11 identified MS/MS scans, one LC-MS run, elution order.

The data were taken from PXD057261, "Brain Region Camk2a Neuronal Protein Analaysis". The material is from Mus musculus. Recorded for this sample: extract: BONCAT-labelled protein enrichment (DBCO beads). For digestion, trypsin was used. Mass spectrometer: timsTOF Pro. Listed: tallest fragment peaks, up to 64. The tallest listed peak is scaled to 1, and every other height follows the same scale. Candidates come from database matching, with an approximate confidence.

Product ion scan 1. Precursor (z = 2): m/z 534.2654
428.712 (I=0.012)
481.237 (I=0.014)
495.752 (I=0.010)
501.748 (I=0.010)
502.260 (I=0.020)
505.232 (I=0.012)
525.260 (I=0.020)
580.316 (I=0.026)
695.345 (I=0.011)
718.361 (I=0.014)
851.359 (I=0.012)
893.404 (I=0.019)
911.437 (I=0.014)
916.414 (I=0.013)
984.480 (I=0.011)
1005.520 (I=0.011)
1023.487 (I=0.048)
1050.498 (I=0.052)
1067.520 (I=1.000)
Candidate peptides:
1) TDRDKYNR (confidence 90%)
Measured neutral mass: 1066.516 Da
Marked peaks: prec-H2O(2+) (525.260), y4 (580.316), y5 (695.345), b7 (893.404), prec (1067.520)

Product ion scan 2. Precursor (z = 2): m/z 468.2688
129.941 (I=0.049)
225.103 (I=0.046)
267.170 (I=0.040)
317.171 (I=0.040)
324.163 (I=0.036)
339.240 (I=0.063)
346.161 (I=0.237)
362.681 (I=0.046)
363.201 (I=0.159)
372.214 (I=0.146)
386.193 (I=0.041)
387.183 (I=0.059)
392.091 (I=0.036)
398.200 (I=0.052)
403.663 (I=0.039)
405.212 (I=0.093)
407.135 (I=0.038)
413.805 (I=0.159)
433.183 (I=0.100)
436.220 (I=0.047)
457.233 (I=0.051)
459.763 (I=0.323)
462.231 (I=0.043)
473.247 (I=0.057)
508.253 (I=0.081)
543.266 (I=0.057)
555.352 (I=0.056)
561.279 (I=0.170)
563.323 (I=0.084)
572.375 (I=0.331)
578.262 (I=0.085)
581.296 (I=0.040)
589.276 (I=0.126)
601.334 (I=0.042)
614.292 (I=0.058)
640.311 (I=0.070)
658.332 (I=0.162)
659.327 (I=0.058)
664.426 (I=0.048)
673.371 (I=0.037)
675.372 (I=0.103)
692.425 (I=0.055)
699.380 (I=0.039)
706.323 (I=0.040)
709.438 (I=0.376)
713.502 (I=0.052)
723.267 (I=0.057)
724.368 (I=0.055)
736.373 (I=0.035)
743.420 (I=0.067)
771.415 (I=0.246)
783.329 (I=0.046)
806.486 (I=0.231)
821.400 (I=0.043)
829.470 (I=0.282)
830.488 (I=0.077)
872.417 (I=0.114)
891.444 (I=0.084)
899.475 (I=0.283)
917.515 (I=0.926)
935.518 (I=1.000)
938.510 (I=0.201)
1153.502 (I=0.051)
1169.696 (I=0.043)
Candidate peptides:
1) EPHSKPIK (confidence 90%)
Species: Mus musculus; Measured neutral mass: 934.523 Da
Marked peaks: y3-H2O (339.240), b4-H2O (433.183), prec-NH3(2+) (459.763), y5-NH3 (555.352), b5-H2O (561.279), y5 (572.375), b6-H2O (658.332), b6-NH3 (659.327), y6 (709.438), b7-H2O (771.415), y7 (806.486)

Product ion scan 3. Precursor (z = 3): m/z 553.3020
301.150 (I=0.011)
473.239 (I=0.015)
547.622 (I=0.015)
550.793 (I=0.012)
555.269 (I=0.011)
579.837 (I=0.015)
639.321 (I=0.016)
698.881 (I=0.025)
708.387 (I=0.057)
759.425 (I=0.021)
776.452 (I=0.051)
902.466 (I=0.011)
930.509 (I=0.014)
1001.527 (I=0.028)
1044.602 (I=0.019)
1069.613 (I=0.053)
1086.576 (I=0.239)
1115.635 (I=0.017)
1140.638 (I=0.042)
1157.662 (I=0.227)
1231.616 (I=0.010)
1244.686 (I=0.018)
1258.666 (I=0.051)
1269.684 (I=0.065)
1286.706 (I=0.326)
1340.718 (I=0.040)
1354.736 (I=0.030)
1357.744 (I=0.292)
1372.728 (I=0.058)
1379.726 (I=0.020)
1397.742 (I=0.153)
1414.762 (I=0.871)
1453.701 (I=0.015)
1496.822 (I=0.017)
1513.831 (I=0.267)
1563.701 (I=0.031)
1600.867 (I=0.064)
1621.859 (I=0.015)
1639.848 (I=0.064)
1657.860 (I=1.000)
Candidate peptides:
1) GSVGAEAPGRPPGPRPR (confidence 90%)
Species: Mus musculus; Measured neutral mass: 1656.884 Da
Marked peaks: b4 (301.150), prec-NH3(3+) (547.622), y14-H2O(2+) (698.881), y7-NH3 (759.425), y7 (776.452), y11-NH3 (1140.638), y11 (1157.662), y12-NH3 (1269.684), y12 (1286.706), y13-NH3 (1340.718), y13 (1357.744), y14-NH3 (1397.742), y14 (1414.762), y15 (1513.831), y16 (1600.867)

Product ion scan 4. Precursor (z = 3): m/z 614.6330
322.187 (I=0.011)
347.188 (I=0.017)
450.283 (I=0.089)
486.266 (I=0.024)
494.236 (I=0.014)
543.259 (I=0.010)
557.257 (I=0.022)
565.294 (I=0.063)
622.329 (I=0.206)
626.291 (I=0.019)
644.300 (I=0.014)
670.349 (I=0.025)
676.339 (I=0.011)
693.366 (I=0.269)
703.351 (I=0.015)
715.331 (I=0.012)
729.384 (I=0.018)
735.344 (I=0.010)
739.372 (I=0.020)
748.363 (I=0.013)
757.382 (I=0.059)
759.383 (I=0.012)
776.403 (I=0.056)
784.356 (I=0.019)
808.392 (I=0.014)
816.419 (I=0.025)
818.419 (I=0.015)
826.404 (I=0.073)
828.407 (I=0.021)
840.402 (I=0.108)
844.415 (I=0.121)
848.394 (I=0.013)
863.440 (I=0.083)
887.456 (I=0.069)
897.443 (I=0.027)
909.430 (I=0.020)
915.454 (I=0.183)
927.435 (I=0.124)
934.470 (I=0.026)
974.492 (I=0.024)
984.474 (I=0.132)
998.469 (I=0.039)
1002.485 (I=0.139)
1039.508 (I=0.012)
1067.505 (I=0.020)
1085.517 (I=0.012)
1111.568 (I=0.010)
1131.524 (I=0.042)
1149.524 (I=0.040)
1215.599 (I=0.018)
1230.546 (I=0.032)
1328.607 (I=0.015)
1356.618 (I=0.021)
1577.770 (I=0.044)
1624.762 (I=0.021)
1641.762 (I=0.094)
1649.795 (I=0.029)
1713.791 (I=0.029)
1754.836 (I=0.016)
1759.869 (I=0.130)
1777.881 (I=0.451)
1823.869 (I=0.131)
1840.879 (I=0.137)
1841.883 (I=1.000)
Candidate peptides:
1) SLERPSSSASM[Oxidation]AGDFRK (confidence 99%)
Species: Mus musculus; Measured neutral mass: 1840.877 Da
Marked peaks: y6(2+) (347.188), y3 (450.283), b4 (486.266), y10(2+) (543.259), y5 (622.329), b6 (670.349), y6-NH3 (676.339), y6 (693.366), a7 (729.384), b7-H2O (739.372), b7 (757.382), y7-CH4SO (776.403), a8 (816.419), b8-H2O (826.404), y7 (840.402), b8 (844.415), b16(2+) (848.394), y8-CH4SO (863.440), a9 (887.456), b9-H2O (897.443), y8-H2O (909.430), b9 (915.454), y8 (927.435), y9-CH4SO (934.470), a10 (974.492), b10-H2O (984.474), y9 (998.469), b10 (1002.485), y10-H2O (1067.505), b11-CH4SO (1085.517), b11 (1149.524), b14-CH4SO (1328.607), y13 (1356.618), y15-CH4SO (1577.770), y15 (1641.762), y16 (1754.836), prec (1841.883)

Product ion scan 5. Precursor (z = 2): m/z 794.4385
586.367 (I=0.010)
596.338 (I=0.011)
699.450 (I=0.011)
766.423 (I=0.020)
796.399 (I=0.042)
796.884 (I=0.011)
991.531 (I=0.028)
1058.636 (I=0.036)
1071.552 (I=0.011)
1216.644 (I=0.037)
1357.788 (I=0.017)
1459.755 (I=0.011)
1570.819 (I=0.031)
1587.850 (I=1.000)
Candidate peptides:
1) DDNGKPYVLPSVRK (confidence 90%)
Species: Mus musculus; Measured neutral mass: 1586.862 Da
Marked peaks: y5 (586.367), y6 (699.450), y9 (1058.636), y12 (1357.788), prec (1587.850)

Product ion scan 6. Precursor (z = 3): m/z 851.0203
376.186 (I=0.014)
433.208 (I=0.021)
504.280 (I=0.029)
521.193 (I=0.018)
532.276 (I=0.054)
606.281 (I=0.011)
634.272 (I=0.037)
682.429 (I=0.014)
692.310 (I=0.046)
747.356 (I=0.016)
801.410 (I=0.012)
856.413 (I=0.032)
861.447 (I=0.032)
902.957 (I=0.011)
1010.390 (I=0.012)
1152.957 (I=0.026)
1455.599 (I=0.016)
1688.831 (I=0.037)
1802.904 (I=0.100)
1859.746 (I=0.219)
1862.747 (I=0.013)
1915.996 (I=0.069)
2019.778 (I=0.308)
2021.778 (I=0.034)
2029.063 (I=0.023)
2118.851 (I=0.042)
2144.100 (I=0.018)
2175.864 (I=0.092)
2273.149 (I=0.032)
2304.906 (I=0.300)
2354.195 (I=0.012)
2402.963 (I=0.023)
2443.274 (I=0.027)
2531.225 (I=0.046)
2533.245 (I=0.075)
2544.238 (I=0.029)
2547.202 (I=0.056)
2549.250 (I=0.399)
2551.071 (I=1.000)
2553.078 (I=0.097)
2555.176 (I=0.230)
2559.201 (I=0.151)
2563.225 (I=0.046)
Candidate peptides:
1) FVEGVC[Carbamidomethyl]PFC[Carbamidomethyl]GYEEARGDQC[Carbamidomethyl]DR (confidence 90%)
Species: Mus musculus; Measured neutral mass: 2550.039 Da
Marked peaks: b3 (376.186), b4 (433.208), a5 (504.280), b5 (532.276), b6 (692.310), y16(2+) (1010.390), y19(2+) (1152.957), y12 (1455.599), y15 (1859.746), y16 (2019.778), y17 (2118.851), y18 (2175.864), y19 (2304.906)
Likely interfering peptide: FEEDIINSM[Oxidation]SNSPATSKPPVTLR, charge 3, m/z 850.43; its peaks: b5 (634.272), y6 (682.429), b6 (747.356), y17 (1802.904), y18 (1915.996), y19 (2029.063), y20 (2144.100), y21 (2273.149)

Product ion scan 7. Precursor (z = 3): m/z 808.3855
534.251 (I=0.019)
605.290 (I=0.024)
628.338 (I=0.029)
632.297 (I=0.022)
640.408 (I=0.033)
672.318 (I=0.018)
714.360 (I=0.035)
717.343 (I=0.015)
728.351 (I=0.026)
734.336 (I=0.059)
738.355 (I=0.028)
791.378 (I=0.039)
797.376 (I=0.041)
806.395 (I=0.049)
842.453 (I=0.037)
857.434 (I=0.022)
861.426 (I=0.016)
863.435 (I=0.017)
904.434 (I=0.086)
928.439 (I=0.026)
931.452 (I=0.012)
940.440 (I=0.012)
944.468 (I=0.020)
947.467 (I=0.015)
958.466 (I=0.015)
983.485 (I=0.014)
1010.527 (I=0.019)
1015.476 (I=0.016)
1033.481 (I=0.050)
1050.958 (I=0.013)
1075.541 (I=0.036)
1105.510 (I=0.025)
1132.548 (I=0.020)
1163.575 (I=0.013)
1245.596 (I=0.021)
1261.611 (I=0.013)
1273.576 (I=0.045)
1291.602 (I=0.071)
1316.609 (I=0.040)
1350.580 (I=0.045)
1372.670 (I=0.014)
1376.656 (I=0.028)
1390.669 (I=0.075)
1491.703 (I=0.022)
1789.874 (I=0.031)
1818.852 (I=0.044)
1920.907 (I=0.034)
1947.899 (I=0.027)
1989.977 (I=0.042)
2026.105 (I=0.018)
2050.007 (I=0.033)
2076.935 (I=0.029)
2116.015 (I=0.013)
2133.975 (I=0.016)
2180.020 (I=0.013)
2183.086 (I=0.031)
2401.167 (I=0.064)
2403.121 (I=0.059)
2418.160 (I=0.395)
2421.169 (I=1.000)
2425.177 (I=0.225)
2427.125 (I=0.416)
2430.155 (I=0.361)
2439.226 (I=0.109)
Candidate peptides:
1) LREELSEAM[Oxidation]SEVEGLEANEGSK (confidence 90%)
Species: Mus musculus; Measured neutral mass: 2422.135 Da
Marked peaks: y5 (534.251), y6 (605.290), y7 (734.336), b7 (857.434), y9 (904.434), y10-H2O (1015.476), y10 (1033.481), y11 (1132.548), y12 (1261.611), b11-H2O (1273.576), b11 (1291.602), b12 (1390.669), b16 (1818.852)

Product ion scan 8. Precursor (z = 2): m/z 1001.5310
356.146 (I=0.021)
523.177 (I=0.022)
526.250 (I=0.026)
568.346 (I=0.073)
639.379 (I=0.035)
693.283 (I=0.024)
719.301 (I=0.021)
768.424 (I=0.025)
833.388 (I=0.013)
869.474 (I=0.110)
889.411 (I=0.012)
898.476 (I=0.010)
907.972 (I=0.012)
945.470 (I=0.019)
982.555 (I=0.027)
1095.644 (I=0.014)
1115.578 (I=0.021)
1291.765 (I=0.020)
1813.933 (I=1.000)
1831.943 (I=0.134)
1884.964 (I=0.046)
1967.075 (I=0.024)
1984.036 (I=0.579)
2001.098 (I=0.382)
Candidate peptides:
1) VAPEEHPM[Oxidation]LLTEAPLNPK (confidence 90%)
Species: Mus musculus; Measured neutral mass: 2001.047 Da
Marked peaks: internal PEE (356.146), b5 (526.250), y5 (568.346), y6 (639.379), y7 (768.424), y8 (869.474), y9 (982.555), y10 (1095.644), y16-H2O (1813.933), y16 (1831.943), y17-H2O (1884.964)

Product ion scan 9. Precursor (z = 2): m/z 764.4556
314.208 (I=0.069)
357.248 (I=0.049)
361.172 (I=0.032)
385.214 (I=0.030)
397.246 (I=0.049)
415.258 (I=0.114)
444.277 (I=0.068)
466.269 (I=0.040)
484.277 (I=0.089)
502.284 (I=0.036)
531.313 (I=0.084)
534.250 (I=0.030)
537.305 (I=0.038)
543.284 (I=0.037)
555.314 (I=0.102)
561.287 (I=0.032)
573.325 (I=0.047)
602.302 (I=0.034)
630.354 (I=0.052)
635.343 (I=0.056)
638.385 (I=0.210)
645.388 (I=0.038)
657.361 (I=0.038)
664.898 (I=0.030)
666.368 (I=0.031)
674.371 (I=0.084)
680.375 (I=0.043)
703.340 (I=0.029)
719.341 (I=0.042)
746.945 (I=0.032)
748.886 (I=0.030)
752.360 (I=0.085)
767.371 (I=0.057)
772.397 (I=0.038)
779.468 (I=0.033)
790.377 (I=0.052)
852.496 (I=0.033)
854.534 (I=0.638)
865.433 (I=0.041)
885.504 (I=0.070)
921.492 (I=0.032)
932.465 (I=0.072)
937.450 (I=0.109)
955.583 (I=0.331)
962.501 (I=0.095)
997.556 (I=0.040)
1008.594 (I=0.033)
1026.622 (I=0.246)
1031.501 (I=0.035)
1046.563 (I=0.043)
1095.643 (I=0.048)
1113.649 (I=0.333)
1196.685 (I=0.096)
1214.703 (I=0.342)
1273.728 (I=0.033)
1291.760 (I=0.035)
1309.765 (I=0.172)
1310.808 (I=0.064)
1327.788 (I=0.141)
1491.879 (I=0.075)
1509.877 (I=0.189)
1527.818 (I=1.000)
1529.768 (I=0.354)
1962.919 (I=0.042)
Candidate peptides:
1) SIITSATPLISSPLK (confidence 99%)
Species: Mus musculus; Measured neutral mass: 1526.897 Da
Marked peaks: b3 (314.208), y3 (357.248), internal TSAT (361.172), b4-H2O (397.246), b4 (415.258), y4 (444.277), b5-H2O (484.277), b5 (502.284), y5 (531.313), b6-H2O (555.314), b6 (573.325), b7 (674.371), y8 (854.534), y9 (955.583), y10-H2O (1008.594), y10 (1026.622), y11-H2O (1095.643), y11 (1113.649), y12-H2O (1196.685), y12 (1214.703), y13-H2O (1309.765), y13 (1327.788)

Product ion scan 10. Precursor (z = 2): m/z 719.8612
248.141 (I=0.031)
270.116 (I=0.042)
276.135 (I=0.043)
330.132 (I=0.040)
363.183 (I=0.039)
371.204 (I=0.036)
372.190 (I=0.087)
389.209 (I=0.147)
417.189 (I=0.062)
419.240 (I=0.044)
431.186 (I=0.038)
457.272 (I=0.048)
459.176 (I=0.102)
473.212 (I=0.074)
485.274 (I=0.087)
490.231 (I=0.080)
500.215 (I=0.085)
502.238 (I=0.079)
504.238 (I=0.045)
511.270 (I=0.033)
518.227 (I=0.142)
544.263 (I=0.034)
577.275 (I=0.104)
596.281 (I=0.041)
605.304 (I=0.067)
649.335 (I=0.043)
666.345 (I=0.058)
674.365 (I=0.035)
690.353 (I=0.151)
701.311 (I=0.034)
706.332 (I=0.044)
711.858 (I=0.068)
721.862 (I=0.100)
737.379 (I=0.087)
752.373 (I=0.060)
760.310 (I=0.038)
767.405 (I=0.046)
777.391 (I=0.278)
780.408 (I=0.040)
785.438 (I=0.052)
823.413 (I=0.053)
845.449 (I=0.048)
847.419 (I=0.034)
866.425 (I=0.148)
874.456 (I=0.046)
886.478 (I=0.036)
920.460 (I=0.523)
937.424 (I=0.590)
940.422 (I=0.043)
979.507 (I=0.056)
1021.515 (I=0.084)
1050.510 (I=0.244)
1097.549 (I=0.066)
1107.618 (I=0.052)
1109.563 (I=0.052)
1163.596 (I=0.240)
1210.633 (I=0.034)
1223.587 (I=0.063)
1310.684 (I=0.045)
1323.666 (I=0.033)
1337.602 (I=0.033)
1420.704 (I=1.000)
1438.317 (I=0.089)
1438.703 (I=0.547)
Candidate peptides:
1) QFLIC[Carbamidomethyl]SIC[Carbamidomethyl]LER (confidence 99%)
Measured neutral mass: 1437.708 Da
Marked peaks: a2 (248.141), b2 (276.135), b3-H2O (371.204), b3-NH3 (372.190), b4-NH3 (485.274), y4 (577.275), y5 (690.353), y6 (777.391), y7 (937.424), y8 (1050.510), y9 (1163.596), y10 (1310.684)
Likely interfering peptide: GPDFTPAFADFPR, charge 2, m/z 719.34; its peaks: y3 (419.240), b5 (518.227), y5 (605.304), y6 (752.373), y7 (823.413), y8 (920.460), y9 (1021.515)

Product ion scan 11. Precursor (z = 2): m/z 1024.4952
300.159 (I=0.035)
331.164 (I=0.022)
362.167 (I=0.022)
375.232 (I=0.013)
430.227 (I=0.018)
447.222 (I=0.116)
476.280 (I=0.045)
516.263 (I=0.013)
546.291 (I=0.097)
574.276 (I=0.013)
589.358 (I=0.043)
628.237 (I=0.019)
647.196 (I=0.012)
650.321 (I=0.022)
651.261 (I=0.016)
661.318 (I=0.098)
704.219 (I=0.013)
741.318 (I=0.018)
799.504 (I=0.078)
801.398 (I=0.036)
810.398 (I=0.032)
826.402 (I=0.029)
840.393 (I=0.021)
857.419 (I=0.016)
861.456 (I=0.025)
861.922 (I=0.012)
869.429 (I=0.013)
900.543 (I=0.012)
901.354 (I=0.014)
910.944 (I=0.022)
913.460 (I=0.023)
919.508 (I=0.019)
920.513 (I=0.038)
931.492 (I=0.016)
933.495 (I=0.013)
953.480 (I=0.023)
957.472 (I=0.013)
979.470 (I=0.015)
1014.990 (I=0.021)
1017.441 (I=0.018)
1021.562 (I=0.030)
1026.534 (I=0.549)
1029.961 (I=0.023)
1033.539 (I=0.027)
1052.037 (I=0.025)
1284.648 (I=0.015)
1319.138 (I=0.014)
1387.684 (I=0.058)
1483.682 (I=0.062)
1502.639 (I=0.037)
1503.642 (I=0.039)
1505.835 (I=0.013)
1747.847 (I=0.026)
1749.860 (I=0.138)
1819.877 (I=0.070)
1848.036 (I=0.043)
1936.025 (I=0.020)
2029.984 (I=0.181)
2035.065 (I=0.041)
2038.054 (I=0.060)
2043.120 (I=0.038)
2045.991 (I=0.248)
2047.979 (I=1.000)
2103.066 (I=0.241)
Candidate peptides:
1) DLAFVDPDDC[Carbamidomethyl]TPLLTVTR (confidence 90%)
Species: Mus musculus; Measured neutral mass: 2046.976 Da
Marked peaks: b3 (300.159), y3 (375.232), b4 (447.222), y4 (476.280), b5 (546.291), y5 (589.358), b6 (661.318), y7 (799.504), y14(2+) (801.398), y8 (900.543), y12 (1387.684), y16 (1819.877)